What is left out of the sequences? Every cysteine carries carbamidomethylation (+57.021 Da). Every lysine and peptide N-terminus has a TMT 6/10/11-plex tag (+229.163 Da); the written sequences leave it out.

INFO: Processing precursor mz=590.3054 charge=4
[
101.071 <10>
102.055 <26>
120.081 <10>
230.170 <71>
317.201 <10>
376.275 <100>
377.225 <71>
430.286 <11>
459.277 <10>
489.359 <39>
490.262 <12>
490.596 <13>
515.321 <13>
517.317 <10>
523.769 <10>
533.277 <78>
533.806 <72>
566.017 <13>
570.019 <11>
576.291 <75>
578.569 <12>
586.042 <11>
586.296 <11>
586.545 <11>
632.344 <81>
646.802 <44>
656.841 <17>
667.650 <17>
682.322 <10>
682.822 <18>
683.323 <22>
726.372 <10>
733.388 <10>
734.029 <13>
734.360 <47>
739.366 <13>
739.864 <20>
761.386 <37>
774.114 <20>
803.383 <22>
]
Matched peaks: none made
Match: no peptide assigned

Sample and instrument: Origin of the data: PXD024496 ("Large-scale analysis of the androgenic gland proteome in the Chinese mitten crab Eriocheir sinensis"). Source organism: Eriocheir sinensis. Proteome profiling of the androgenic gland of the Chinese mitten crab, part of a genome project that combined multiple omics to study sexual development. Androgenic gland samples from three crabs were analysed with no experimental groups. Digest: trypsin. Acquisition details: instrument Q Exactive HF, fragmentation HCD.